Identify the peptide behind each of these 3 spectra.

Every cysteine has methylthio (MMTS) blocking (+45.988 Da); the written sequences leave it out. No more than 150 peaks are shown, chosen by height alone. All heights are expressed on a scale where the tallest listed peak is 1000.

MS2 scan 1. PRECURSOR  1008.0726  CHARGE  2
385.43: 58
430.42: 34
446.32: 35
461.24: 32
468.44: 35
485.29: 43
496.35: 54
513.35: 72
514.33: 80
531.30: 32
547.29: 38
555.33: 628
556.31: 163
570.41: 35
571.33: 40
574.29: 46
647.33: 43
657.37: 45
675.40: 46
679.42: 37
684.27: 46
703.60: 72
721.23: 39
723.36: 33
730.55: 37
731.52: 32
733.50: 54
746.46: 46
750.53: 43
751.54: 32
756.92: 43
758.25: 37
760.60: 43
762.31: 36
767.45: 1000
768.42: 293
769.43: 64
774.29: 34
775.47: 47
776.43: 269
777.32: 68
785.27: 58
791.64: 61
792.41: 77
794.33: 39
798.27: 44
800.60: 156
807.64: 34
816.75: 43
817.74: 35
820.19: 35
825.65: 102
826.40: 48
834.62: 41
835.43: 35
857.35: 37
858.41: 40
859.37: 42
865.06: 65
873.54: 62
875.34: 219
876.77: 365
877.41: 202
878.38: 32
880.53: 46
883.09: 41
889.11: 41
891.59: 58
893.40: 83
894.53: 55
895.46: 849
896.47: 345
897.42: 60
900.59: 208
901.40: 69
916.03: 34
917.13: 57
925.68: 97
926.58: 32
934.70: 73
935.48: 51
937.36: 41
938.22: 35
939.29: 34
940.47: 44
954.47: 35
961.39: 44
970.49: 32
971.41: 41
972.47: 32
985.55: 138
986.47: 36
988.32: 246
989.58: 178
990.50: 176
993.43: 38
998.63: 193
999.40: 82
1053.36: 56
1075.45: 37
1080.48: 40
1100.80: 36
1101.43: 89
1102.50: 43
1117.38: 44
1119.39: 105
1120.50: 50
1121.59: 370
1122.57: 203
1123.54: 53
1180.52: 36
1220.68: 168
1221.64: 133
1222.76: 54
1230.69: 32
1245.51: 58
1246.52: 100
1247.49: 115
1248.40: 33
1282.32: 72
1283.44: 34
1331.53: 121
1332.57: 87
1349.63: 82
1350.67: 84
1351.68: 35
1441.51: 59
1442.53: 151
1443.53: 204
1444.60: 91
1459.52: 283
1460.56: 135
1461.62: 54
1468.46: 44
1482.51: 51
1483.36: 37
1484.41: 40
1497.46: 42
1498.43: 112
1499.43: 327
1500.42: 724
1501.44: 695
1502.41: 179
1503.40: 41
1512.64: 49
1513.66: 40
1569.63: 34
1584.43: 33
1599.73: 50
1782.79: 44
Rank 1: TIAESYEVLIKPDGIPLR with an M+1 precursor, 0.99
Monoisotopic mass: 2013.1146 Da | Bond coverage: 8 of 17 | Species: Bemisia tabaci
Assignments: 555.33 [y5+] | 556.31 [y5+ isotope] | 647.33 [b6-H2O+] | 767.45 [y7+] | 768.42 [y7+ isotope] | 794.33 [b7+] | 800.60 [y14++] | 875.34 [b8-H2O+] | 877.41 [y8-H2O+] | 893.40 [b8+] | 894.53 [b8+ isotope] | 895.46 [y8+] | 896.47 [y8+ isotope] | 900.59 [y16++] | 998.63 [parent-H2O++] | 1101.43 [b10-H2O+] | 1102.50 [b10-H2O+ isotope] | 1119.39 [b10+] | 1120.50 [b10+ isotope] | 1121.59 [y10+] | 1122.57 [y10+ isotope] | 1220.68 [y11+] | 1221.64 [y11+ isotope] | 1247.49 [b11+] | 1248.40 [b11+ isotope] | 1349.63 [y12+] | 1350.67 [y12+ isotope]

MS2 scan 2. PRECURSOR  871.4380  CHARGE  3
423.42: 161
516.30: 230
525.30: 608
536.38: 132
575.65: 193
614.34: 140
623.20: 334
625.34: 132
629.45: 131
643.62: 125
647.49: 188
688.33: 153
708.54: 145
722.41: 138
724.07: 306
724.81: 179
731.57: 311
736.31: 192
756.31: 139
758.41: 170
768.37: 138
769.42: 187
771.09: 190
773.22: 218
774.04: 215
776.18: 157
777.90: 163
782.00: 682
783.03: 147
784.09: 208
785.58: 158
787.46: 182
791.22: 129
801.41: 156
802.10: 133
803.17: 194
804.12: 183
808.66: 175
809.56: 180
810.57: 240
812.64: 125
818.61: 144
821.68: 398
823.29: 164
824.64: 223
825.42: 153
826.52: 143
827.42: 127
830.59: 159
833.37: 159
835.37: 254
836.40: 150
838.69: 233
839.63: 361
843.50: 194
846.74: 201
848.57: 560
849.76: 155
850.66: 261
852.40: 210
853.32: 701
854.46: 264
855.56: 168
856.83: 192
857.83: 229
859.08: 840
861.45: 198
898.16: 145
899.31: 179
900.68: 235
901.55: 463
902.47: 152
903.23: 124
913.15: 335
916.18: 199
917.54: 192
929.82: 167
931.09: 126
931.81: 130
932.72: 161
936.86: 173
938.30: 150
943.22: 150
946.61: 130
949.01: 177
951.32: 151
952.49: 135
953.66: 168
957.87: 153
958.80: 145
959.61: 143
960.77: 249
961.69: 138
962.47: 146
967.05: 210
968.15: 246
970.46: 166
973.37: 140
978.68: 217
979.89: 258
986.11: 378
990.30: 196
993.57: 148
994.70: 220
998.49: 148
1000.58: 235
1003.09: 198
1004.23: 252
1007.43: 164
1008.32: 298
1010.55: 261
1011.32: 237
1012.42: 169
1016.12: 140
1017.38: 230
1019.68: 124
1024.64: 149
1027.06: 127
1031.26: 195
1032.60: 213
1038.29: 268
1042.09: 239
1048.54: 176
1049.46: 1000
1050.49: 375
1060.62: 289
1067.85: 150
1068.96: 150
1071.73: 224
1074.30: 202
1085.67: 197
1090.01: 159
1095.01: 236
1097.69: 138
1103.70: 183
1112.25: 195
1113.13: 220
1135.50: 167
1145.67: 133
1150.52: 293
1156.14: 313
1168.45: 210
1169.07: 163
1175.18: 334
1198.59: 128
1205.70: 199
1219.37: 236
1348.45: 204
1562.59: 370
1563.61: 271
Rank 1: SVLSWDVEGPYDITPESLSLFTR with an M+1 precursor, 0.99
Monoisotopic mass: 2610.2853 Da | Bond coverage: 14 of 22 | Species: Bemisia tabaci
Assignments: 525.30 [y9++] | 623.20 [y5+] | 688.33 [b6+] | 731.57 [b13++] | 736.31 [y6+] | 782.00 [b14++] | 823.29 [y7+] | 830.59 [b15++] | 848.57 [y15++] | 913.15 [y16++] | 938.30 [b17++] | 962.47 [y17++] | 973.37 [b9+] | 986.11 [b18-H2O++] | 1049.46 [y9+] | 1050.49 [y9+ isotope] | 1095.01 [b20++] | 1113.13 [y19++] | 1150.52 [y10+] | 1168.45 [b21++] | 1348.45 [b12+] | 1562.59 [b14+] | 1563.61 [b14+ isotope]

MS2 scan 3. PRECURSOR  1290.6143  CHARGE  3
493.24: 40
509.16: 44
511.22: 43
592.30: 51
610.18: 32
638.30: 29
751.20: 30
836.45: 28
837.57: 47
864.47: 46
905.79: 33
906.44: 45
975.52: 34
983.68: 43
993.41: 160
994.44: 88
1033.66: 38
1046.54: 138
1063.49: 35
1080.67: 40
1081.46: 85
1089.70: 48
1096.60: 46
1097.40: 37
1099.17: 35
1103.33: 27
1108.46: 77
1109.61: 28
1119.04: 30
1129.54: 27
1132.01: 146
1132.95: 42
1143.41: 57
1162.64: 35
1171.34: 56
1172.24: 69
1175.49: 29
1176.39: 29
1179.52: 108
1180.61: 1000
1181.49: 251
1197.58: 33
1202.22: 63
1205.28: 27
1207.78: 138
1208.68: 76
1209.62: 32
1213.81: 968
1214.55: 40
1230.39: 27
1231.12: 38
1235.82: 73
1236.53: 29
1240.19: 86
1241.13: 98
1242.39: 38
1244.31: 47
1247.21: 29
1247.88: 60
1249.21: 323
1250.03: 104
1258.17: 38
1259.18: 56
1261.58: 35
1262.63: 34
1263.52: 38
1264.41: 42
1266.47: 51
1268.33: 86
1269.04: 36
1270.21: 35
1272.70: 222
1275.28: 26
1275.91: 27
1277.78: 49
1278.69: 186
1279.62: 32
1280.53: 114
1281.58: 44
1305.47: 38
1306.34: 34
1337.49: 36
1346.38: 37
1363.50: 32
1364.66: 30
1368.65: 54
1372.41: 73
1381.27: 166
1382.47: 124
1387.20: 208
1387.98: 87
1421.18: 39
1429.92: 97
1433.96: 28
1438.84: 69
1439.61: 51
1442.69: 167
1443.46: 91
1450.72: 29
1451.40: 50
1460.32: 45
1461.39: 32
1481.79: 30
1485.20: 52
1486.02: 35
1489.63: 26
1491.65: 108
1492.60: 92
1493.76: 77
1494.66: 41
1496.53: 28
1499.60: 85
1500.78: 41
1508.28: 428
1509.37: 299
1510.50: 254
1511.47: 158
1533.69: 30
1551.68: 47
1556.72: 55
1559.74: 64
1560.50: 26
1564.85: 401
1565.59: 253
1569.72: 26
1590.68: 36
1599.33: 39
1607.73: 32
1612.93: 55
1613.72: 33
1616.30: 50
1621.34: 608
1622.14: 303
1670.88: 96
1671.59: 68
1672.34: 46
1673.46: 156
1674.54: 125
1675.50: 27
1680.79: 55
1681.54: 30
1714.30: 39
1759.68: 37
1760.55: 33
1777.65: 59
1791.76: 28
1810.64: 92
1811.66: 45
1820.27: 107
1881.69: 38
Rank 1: ETPNSVILNQYLHPGNPLAHYETTADEIIEACGGR with an M+1 precursor, 0.99
Monoisotopic mass: 3867.8196 Da | Bond coverage: 18 of 34 | Species: Bemisia tabaci
Assignments: 509.16 [y5+] | 751.20 [y7+] | 993.41 [y9+] | 1046.54 [y19++] | 1081.46 [y29+++] | 1132.01 [y21++] | 1179.52 [y11+] | 1180.61 [y22++] | 1213.81 [y33+++] | 1249.21 [y23++] | 1280.53 [y12+] | 1281.58 [y12+ isotope] | 1381.27 [b25++ or y13+] | 1387.20 [y25++] | 1429.92 [b26-H2O++ or b26-NH3++] | 1491.65 [b13-H2O+] | 1492.60 [b13-H2O+ isotope] | 1508.28 [y27++] | 1564.85 [y28++] | 1621.34 [y29++] | 1670.88 [y30++] | 1673.46 [y15+] | 1674.54 [y15+ isotope] | 1777.65 [b16+] | 1810.64 [y16+] | 1811.66 [y16+ isotope] | 1820.27 [y33++] | 1881.69 [y17+]

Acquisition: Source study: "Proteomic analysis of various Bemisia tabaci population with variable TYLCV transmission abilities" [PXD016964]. Taxonomy: Bemisia tabaci. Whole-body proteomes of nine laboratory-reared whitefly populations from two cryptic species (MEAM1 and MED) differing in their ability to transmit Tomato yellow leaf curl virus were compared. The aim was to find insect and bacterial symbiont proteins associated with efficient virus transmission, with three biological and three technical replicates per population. Conditions of this sample: material: whole adult insects; medium: cotton seedlings. Digested with trypsin. Data acquired on LTQ Orbitrap Velos. Expect fragment mass errors of up to 0.5 m/z.